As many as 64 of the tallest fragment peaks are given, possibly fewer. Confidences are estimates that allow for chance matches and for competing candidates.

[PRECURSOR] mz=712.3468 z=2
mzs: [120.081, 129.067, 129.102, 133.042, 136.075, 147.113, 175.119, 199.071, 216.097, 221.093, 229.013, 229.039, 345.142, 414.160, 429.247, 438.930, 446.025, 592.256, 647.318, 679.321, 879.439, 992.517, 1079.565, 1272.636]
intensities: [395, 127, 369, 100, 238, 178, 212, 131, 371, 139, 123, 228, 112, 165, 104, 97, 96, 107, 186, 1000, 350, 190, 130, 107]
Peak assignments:
y1 +K	147.113
y5	679.321
y7 +SL	879.439
y8 +I	992.517
y9 +S	1079.565
b2 +TN	216.097
b3 +E	345.142
y1-H2O	129.102
b2-NH3	199.071
b4-H2O	414.160
imm. F	120.081
imm. C(cam)	133.042
Top candidate: TNESISLPFQC[+57.0215]K
ID confidence: 99%
Alternatives: none close
Mods: carbamidomethylation on C11
Formula: C61H98N16O21S
Matched intensity: 66%
Bonds covered: 6 of 11
Organism: Homo sapiens

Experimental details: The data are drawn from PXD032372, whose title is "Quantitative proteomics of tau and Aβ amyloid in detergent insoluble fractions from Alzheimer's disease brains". The sample derives from Homo sapiens. Sample details: material: frontal cortex; clinical group: Alzheimer's disease. Digestion enzyme: trypsin. Data were collected with HCD fragmentation on Orbitrap Eclipse.